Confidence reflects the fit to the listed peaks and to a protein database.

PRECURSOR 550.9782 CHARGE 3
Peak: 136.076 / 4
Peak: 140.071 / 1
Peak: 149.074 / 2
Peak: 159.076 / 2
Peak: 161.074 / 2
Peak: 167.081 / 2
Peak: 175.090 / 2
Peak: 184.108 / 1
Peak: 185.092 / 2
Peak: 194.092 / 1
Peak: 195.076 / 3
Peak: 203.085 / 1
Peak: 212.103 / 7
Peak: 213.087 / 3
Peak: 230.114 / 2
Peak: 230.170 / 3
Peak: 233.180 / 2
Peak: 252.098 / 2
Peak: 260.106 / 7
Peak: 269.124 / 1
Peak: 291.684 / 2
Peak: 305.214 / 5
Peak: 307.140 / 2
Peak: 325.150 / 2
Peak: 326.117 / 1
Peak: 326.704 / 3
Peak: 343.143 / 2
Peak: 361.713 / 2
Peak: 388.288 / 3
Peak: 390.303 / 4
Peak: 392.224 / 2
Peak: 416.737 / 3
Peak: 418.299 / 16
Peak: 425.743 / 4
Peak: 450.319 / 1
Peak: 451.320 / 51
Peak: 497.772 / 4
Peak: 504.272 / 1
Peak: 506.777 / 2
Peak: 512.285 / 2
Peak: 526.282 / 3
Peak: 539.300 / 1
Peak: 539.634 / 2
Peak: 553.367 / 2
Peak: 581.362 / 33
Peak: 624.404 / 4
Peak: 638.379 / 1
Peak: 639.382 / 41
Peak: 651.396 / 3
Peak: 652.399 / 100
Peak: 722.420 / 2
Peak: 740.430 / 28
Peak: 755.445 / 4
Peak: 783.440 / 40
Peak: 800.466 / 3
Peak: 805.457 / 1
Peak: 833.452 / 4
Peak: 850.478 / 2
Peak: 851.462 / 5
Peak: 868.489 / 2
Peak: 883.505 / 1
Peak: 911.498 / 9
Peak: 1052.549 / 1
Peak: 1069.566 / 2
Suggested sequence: (tmtpro)-LYAMQTGMK(tmtpro) (almost certain)
Mods: a TMTpro tag on the N-terminus and a TMTpro tag on K9; Formula: C61[13C]14H125N13[15N]4O19S2; Calculated monoisotopic mass: 1649.9130 Da; Mass error: -0.1 ppm; Bond coverage: 8 of 8; Source protein: Vacuolar protein sorting-associated protein VTA1 homolog (Vta1, Q9CR26); Protein's organism: Mus musculus; Observed mass: 1649.913 Da; Residues whose order the peaks leave open: none
Annotation:
451.320: y1
291.684: y2++
639.382: y3
740.430: y4
868.489: y5
418.299: b1
581.362: b2
652.399: b3
783.440: b4
911.498: b5
1069.566: b7
722.420: y4-H2O
361.713: y4-H2O++
850.478: y5-H2O
851.462: y5-NH3
425.743: y5-H2O++
1052.549: b7-NH3
390.303: a1
553.367: a2
624.404: a3
755.445: a4
883.505: a5
159.076: int TG
175.090: int AM-CO
203.085: int AM
212.103: int QT-H2O
230.114: int QT
260.106: int MQ
136.076: immonium Y
305.214: tag ion

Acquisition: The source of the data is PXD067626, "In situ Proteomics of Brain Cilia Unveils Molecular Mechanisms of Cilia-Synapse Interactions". The sample was obtained from Mus musculus. Recorded for this sample: extract: streptavidin-enriched biotinylated proteins; fraction: fraction 10. Proteins were cut into peptides with trypsin. These are HCD spectra.